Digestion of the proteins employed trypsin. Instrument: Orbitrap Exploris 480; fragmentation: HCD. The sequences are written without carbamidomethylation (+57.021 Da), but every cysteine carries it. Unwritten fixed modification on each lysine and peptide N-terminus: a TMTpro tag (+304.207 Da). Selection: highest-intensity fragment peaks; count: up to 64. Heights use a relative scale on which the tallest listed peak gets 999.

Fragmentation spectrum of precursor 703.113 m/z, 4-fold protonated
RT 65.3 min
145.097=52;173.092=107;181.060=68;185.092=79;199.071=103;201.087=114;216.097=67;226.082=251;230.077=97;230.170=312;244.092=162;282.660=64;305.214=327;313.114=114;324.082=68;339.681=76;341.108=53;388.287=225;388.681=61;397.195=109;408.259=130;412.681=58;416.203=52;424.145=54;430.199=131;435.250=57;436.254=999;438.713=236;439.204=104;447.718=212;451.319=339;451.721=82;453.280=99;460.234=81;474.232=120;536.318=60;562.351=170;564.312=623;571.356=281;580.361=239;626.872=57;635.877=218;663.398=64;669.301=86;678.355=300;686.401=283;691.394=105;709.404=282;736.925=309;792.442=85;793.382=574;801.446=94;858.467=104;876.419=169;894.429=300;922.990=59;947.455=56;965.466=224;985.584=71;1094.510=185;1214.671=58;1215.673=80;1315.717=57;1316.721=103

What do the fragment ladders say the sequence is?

With m/z 703.113 and charge 4+, the precursor has a neutral mass of 2808.423 Da.

The y series goes from the C-terminus, and its starting value is water plus a proton (19.018):
y1 451.319: +432.301 = K(+304.21)
y2 580.361: +129.042 = E
y3 709.404: +129.043 = E
Subtracting the last y ion from MH+: 2100.03 = residues not identified by this step

In the b series, reading runs from the N-terminus and begins at a proton (1.007):
b1 436.254: +435.247 = M with the terminal +304.21
b2 564.312: +128.058 = Q
b3 678.355: +114.043 = N
b4 793.382: +115.027 = D
b5 894.429: +101.047 = T
b6 965.466: +71.037 = A
b7 1094.510: +129.044 = E

Between the cleavages of b 1094.510 and y 709.404, by the precursor mass: 1006.52 = residues not identified by this step

The steps fix MQNDTAE<1006.52>EEK, where a mass stands for residues that they leave open.

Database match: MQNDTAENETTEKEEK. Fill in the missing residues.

Gap 1006.52 -> NETTEK[TMTpro] (1006.526)
The peptide's calculated mass is 2808.427 Da.

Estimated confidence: 99%
Peak annotations:
internal-TA-CO 145.097
internal-TA 173.092
internal-AE 201.087
internal-EN-CO 216.097
internal-EN-H2O 226.082
internal-ND 230.077
internal-EN 244.092
tag ion 305.214
a1 408.259
b1 436.254
y1 451.319
a2 536.318
y2-H2O 562.351
b2 564.312
y4^2 571.356
y2 580.361
y5-H2O^2 626.872
y5^2 635.877
internal-TEK 663.398
b3 678.355
y6^2 686.401
y3-H2O 691.394
y3 709.404
y7^2 736.925
y8-H2O^2 792.442
b4 793.382
y8^2 801.446
y9^2 858.467
b5-H2O 876.419
b5 894.429
y10^2 922.990
b6-H2O 947.455
b6 965.466
b7 1094.510